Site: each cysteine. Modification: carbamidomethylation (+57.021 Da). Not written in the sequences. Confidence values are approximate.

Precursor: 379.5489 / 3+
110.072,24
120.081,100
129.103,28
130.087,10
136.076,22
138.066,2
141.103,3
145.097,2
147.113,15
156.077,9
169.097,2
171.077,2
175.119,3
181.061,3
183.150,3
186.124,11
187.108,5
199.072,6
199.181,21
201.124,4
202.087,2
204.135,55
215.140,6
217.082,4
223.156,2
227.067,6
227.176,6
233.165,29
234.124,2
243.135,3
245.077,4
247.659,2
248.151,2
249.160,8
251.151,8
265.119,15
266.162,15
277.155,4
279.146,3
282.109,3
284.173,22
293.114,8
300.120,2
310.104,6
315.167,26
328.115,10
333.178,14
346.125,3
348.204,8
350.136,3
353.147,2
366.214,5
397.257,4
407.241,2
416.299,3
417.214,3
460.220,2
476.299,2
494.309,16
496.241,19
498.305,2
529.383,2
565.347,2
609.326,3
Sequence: LIEDTAPLHK, secure, 99%
Formula: C51H85N13O16; Theoretical neutral mass: 1135.6237 Da; Precursor mass error: +1.0 ppm; Explained intensity: 27%; Protein: Phosphate/phosphite/phosphonate ABC transporter, periplasmic binding protein (phnD, D5RCG2); Location: 42-51; Protein's organism: Fusobacterium nucleatum; Residues the ladder does not order: E3-T5
Explained peaks:
110.072,24 = immonium H
120.081,100 = ?
129.103,28 = y1-H2O
130.087,10 = y1-NH3
136.076,22 = ?
138.066,2 = ?
141.103,3 = ?
145.097,2 = ?
147.113,15 = y1
156.077,9 = ?
169.097,2 = ?
171.077,2 = ?
175.119,3 = ?
181.061,3 = ?
183.150,3 = ?
186.124,11 = ?
187.108,5 = ?
199.072,6 = ?
199.181,21 = a2
201.124,4 = ?
202.087,2 = ?
204.135,55 = ?
215.140,6 = ?
217.082,4 = ?
223.156,2 = ?
227.067,6 = ?
227.176,6 = b2
233.165,29 = ?
234.124,2 = ?
243.135,3 = ?
245.077,4 = ?
247.659,2 = y4²⁺
248.151,2 = ?
249.160,8 = ?
251.151,8 = ?
265.119,15 = ?
266.162,15 = y2-H2O
277.155,4 = ?
279.146,3 = ?
282.109,3 = ?
284.173,22 = y2
293.114,8 = ?
300.120,2 = ?
310.104,6 = ?
315.167,26 = ?
328.115,10 = ?
333.178,14 = ?
346.125,3 = ?
348.204,8 = ?
350.136,3 = ?
353.147,2 = ?
366.214,5 = ?
397.257,4 = y3
407.241,2 = ?
416.299,3 = ?
417.214,3 = ?
460.220,2 = ?
476.299,2 = y4-H2O
494.309,16 = y4
496.241,19 = ?
498.305,2 = ?
529.383,2 = ?
565.347,2 = y5
609.326,3 = ?

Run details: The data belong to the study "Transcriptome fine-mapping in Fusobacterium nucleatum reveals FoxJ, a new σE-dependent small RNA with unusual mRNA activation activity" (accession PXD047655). The sample under study is from Fusobacterium nucleatum subsp. nucleatum ATCC 23726. Enzyme: trypsin. Instrument = Orbitrap Fusion; fragmentation = HCD.